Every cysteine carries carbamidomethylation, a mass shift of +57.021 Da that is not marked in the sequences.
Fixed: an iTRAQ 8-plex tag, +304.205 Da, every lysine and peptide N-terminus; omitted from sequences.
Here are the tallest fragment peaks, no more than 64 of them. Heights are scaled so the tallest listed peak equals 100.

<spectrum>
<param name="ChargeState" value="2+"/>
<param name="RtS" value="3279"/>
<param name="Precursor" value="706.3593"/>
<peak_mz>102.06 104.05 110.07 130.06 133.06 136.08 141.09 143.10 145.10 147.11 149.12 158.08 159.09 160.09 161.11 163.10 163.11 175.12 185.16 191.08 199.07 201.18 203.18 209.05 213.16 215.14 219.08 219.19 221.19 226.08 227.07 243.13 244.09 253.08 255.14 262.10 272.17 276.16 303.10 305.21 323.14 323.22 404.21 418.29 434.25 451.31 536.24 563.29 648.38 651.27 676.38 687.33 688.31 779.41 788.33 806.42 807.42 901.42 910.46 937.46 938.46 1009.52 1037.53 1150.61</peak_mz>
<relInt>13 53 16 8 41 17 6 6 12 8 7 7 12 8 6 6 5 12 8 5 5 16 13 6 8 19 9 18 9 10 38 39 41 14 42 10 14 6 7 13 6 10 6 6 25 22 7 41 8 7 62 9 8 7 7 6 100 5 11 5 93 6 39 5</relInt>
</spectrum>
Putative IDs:
* EEIMMVLEN: near certain, 99%
Mods: only the fixed ones
Calculated mass: 1410.7041 Da
Share of listed intensity explained: 57%
Protein: Putative basement membrane-specific heparan sulfate proteoglycan core protein-like (C7M84_024879, A0A423TZT5)
Protein positions: 45-53
Taxon: Penaeus vannamei
Order taken from the database: none
Ion assignments:
102.06 → imm(E)
104.05 → imm(M)
133.06 → y1
185.16 → int. VL-CO
213.16 → int. VL
215.14 → int. EI-CO
243.13 → int. EI
244.09 → y2-H2O
262.10 → y2
305.21 → tag ion
434.25 → b1
563.29 → b2
648.38 → a3
676.38 → b3
807.42 → b4
910.46 → a5
938.46 → b5
1037.53 → b6
1150.61 → b7

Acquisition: Taxon: Penaeus vannamei. Sample conditions: material: hepatopancreas; treatment: white spot syndrome virus infection; time: 12 h post infection. The proteins underwent trypsin digestion. Data were collected on Q Exactive HF.